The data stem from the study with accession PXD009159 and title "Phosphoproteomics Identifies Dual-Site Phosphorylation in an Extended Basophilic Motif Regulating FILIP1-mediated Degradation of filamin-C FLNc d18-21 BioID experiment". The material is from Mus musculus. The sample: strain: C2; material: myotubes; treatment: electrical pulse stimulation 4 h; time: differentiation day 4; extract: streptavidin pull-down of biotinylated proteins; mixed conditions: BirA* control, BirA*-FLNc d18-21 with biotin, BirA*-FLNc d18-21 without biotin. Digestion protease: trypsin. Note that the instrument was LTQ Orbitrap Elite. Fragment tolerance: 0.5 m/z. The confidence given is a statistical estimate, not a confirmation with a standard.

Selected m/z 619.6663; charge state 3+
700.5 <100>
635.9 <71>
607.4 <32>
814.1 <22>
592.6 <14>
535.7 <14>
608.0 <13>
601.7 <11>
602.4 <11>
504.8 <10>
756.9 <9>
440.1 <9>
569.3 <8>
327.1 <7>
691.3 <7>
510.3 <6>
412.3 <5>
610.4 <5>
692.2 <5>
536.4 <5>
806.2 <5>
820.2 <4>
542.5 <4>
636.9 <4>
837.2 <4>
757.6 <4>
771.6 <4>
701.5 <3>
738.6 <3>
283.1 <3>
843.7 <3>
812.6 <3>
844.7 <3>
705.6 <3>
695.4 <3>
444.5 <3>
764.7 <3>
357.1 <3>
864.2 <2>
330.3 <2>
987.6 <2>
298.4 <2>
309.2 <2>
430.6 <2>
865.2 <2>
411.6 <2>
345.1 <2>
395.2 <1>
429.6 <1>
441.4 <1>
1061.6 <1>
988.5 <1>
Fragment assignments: 535.7 = y(9)^2+, 592.6 = y(10)^2+, 635.9 = y(11)^2+, 700.5 = y(12)^2+, 756.9 = y(13)^2+, 814.1 = y(14)^2+, 837.2 = b(15)^2+, 327.1 = b(3)-H2O, 440.1 = b(4)-H2O, 569.3 = b(5)-H2O
Possible identities:
1. ETNLESLPLVDTHSK[+8.0142]R[+10.0083] [99%]
PTMs: a heavy SILAC label on K15 and a heavy SILAC label on R16
Calculated monoisotopic mass: 1855.9759 Da
Precursor mass error: +0.7 ppm
Matched intensity: 57%
Cleavages seen: 7 of 15
From protein: Vimentin (Vim, P20152)
Protein positions: 425-440
Protein's organism: Mus musculus